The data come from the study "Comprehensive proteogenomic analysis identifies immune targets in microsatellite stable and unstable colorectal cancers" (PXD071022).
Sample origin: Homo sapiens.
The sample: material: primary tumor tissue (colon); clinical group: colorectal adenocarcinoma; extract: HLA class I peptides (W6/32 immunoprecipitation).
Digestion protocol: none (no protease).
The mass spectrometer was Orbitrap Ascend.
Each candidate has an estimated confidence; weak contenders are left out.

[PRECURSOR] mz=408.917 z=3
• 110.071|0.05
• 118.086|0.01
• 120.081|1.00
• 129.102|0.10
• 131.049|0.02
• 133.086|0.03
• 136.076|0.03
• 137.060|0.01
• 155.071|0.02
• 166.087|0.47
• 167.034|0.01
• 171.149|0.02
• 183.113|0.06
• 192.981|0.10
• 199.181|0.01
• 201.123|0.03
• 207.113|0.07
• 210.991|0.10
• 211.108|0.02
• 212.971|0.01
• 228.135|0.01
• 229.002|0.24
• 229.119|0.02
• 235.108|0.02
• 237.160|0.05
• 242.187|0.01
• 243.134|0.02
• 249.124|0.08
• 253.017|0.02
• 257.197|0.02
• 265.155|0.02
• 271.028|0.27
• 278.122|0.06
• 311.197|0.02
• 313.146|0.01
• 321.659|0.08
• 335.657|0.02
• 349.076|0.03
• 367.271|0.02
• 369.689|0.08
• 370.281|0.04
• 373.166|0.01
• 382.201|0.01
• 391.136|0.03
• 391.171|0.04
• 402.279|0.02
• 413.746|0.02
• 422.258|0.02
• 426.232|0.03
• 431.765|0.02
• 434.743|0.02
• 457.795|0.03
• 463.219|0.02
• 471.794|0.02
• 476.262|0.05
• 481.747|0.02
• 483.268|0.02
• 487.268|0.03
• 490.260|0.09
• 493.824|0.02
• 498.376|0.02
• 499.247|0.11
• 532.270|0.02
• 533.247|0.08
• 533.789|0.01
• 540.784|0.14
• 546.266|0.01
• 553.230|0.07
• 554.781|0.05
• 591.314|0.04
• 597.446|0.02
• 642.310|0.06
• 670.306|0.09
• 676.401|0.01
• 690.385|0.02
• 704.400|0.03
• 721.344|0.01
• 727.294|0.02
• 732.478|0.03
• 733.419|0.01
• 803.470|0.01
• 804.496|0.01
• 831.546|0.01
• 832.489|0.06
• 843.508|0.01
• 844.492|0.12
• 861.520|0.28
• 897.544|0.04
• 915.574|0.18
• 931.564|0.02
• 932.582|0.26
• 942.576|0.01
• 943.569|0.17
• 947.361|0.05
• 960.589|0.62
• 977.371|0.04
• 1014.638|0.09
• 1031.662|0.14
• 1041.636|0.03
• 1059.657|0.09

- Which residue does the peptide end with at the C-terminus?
  That is phenylalanine (F).

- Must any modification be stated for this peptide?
  No, there is none to report.

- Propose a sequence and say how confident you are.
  {"KKIKSFEVVF": 0.99}

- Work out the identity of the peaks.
  120.081 -> imm(F); 129.102 -> b2++; 166.087 -> y1+; 201.123 -> internal EV-CO; 207.113 -> internal SF-CO; 211.108 -> internal EV-H2O; 229.119 -> internal EV; 235.108 -> internal SF; 242.187 -> internal KI; 257.197 -> b2+; 265.155 -> y2+; 370.281 -> b3+; 422.258 -> b7-H2O++; 463.219 -> internal SFEV; 471.794 -> b8-H2O++; 476.262 -> y8-NH3++; 498.376 -> b4+; 732.478 -> b6+; 843.508 -> b7-H2O+; 844.492 -> b7-NH3+; 861.520 -> b7+; 942.576 -> b8-H2O+; 943.569 -> b8-NH3+; 960.589 -> b8+; 1031.662 -> a9+; 1059.657 -> b9+

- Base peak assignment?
  The ion at m/z 120.081 is imm(F), corresponding to the immonium ion of phenylalanine.

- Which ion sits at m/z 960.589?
  The identity of the m/z 960.589 peak is b8+: the first 8 residues (KKIKSFEV), charge 1+.

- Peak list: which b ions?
  b2, b3, b4, b6, b7, b8 and b9.